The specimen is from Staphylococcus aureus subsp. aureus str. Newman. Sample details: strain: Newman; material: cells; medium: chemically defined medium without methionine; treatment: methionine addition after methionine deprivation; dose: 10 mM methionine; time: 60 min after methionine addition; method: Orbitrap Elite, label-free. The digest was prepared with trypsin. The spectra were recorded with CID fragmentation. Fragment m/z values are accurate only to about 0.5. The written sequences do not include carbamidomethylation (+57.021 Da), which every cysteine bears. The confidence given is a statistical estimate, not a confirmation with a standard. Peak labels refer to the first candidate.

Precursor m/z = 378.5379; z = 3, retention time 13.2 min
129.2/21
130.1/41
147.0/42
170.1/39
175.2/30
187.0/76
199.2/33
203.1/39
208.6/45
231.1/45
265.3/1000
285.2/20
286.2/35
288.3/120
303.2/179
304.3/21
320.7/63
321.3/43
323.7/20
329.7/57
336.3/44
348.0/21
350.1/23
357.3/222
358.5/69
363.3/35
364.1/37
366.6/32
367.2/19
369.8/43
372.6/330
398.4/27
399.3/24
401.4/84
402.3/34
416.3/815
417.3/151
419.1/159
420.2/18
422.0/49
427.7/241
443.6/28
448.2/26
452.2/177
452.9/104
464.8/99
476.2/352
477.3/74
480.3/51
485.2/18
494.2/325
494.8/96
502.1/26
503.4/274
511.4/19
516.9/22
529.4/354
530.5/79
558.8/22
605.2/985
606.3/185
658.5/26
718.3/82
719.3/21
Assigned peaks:
- y1 +K, 147.0
- y2 +R, 303.2
- y3 +I, 416.3
- y4 +I, 529.4
- y4++, 265.3
- y5 +E, 658.5
- y8++ +TSG, 452.2
- b2 +M[Oxidation]T[Dehydrated], 231.1
- b4 +TS, 419.1
- b5 +G, 476.2
- b6 +E, 605.2
- b7 +I, 718.3
- y1-NH3, 130.1
- y2-NH3, 286.2
- a2, 203.1
- b9++ or y9++, 494.2
- p-H2O+++, 372.6
- y3 13C, 417.3
- b4 13C, 420.2
- b5 13C, 477.3
- y4 13C, 530.5
- b6 13C, 606.3
- b7 13C, 719.3
Leading candidate: M[Oxidation]T[Dehydrated]TSGEIIRK
P(correct): 80%
Not ruled out: M[Oxidation]TTS[Dehydrated]GEIIRK (prob. 5%)
Localization is not certain.
Species: Staphylococcus aureus
Observed mass: 1132.592 Da